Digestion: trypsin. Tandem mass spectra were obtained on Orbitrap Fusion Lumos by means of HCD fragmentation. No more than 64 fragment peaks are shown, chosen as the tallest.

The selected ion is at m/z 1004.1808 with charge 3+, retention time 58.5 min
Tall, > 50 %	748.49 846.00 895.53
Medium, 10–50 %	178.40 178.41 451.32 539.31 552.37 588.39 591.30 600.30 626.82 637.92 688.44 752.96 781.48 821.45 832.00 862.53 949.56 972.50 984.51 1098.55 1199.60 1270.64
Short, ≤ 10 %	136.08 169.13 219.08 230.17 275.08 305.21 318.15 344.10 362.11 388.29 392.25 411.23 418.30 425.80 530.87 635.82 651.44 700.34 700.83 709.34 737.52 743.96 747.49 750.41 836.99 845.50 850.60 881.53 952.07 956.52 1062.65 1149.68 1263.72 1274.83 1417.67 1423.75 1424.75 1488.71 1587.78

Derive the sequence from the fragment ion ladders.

Precursor at m/z 1004.1808 and 3+, hence neutral mass 3009.521 Da.

Series: y; read from: C-terminus; start: water plus a proton (19.018):
y1 451.32: +432.30 = K(+304.21)
y2 552.37: +101.05 = T
y3 651.44: +99.07 = V
y4 748.49: +97.05 = P
y5 862.53: +114.04 = N
y6 949.56: +87.03 = S
y7 1062.65: +113.09 = L/I
y8 1149.68: +87.03 = S
y9 1263.72: +114.04 = N
y10 1423.75: +160.03 = C(+57.02)
Delta (MH+ - last y): 1586.78 = residues left unassigned

b series read N-terminus first; origin at a proton (1.007):
b1 392.25: +391.24 = S with the terminal +304.21
b2 539.31: +147.06 = F
b4 750.41: +211.10 = a gap, perhaps N + P
b5 821.45: +71.04 = A
b6 984.51: +163.06 = Y
b7 1098.55: +114.04 = N
b8 1199.60: +101.05 = T
b9 1270.64: +71.04 = A
b10 1417.67: +147.03 = M(+15.99)
b11 1488.71: +71.04 = A
b12 1587.78: +99.07 = V

Sequence with mass gaps: [TMTpro]-SF{211.10}AYNTAM[Oxidation]AVC[Carbamidomethyl]NSLSNPVTK[TMTpro]. L stands for leucine or isoleucine, which have the same mass.

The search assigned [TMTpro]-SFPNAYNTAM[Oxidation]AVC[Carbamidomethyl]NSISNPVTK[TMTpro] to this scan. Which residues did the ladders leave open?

Gap 211.10 -> PN (211.096)
Calculated mass 3009.519 Da; observed 3009.521 Da.

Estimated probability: 0.99
Peaks accounted for: 136.08 imm. Y; 219.08 AM[Oxidation] internal; 275.08 C[Carbamidomethyl]N internal; 305.21 intact tag; 318.15 M[Oxidation]AV internal; 344.10 C[Carbamidomethyl]NS-H2O internal; 362.11 C[Carbamidomethyl]NS internal; 392.25 b1; 451.32 y1; 539.31 b2; 552.37 y2; 651.44 y3; 748.49 y4; 750.41 b4; 821.45 b5; 845.50 y5-NH3; 862.53 y5; 949.56 y6; 956.52 a6; 984.51 b6; 1062.65 y7; 1098.55 b7; 1149.68 y8; 1199.60 b8; 1263.72 y9; 1270.64 b9; 1417.67 b10; 1423.75 y10; 1424.75 y10 isotope; 1488.71 b11; 1587.78 b12